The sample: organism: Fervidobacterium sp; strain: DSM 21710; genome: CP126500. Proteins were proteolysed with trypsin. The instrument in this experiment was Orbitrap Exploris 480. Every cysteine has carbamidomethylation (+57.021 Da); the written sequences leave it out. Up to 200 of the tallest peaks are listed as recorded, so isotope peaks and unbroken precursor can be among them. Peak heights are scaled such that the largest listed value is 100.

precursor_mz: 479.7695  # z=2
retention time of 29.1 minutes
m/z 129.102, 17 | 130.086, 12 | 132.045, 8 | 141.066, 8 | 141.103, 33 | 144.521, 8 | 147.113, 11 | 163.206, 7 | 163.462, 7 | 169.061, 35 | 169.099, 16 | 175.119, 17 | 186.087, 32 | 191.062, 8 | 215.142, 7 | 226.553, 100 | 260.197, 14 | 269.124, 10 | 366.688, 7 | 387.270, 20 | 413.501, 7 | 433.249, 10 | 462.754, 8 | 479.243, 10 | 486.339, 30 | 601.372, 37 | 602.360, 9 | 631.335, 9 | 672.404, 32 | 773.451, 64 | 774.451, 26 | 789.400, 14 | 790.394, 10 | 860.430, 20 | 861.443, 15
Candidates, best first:
1) GQTADVVLR (99%)
Theoretical neutral mass: 957.5243 Da; Error: +0.1 ppm; Intensity explained: 45%; Bonds covered: 6 of 8; Measured neutral mass: 957.524 Da; Order not shown by the fragments: G1-Q2, V7-L8
Fragment assignments: 169.061 = b2-17, 175.119 = y1, 186.087 = b2, 269.124 = b3-18, 387.270 = y3, 486.339 = y4, 601.372 = y5, 672.404 = y6, 773.451 = y7, 774.451 = y7 isotope